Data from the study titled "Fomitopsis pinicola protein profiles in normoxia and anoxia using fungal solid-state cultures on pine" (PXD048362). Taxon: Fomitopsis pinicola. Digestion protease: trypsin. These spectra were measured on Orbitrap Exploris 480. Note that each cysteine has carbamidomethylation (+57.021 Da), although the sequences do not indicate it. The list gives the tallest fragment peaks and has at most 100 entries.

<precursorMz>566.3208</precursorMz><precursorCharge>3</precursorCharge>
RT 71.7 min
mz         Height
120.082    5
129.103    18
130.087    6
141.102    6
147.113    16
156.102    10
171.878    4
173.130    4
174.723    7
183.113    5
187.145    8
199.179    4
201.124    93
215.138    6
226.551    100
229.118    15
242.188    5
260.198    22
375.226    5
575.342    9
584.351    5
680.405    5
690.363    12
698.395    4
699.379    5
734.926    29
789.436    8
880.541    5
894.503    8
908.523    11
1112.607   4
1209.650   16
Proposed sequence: DIALREPLVDTVDLK (prob. 0.99)
Mods: none; Molecular formula: C75H129N19O25; Precursor mass error: -0.1 ppm; Intensity explained: 55%; Bond coverage: 8 of 14; Neutral mass: 1695.941 Da; Order taken from the database: D1-I2, A3-E6, P7-L8, T11-V12
Labelled peaks:
129.103 y1-H2O
130.087 y1-NH3
147.113 y1
201.124 a2
229.118 b2
242.188 y2-H2O
260.198 y2
375.226 y3
575.342 y5
690.363 y6
698.395 b6
734.926 y13 2+
789.436 y7
908.523 b8